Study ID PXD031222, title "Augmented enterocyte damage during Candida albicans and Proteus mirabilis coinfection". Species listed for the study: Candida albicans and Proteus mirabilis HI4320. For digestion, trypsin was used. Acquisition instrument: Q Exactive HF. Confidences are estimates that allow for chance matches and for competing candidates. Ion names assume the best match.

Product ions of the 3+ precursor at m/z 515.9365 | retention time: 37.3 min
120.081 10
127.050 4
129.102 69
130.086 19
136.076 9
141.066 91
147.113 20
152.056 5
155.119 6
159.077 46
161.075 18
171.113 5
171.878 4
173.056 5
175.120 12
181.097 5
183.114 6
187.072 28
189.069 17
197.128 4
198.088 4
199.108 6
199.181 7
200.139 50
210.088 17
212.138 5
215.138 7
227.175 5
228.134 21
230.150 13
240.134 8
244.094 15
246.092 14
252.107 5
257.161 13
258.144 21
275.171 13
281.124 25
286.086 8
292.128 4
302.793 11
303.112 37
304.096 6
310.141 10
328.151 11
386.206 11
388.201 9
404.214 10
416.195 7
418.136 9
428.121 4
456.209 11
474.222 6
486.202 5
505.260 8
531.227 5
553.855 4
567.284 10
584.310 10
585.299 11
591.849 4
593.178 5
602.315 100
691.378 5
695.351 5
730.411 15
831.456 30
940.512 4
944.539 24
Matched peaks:
ion	m/z
y1	147.113
y2	275.171
y3	404.214
y4	505.260
y5	602.315
y6	730.411
y7	831.456
y8	944.539
b2	187.072
b3	244.094
y1-H2O	129.102
y1-NH3	130.086
y2-H2O	257.161
y2-NH3	258.144
y3-H2O	386.206
y5-H2O	584.310
a2	159.077
int GMN	303.112
int DGM	304.096
int PTE-H2O	310.141
int PTE	328.151
int GMNI	416.195
int DGMN	418.136
int PTEQ	456.209
Shortlist:
* ADGMNIITKPTEQK (confident)
Modifications: none; Molecular formula: C65H112N18O23S; Calculated mass: 1544.7868 Da; Mass error: +0.5 ppm; Intensity explained: 53%; Bonds covered: 10 of 13; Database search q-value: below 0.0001; Protein: 3-oxoacyl-[acyl-carrier-protein] synthase 1 (fabB, B4EZG2); Residues: 365-378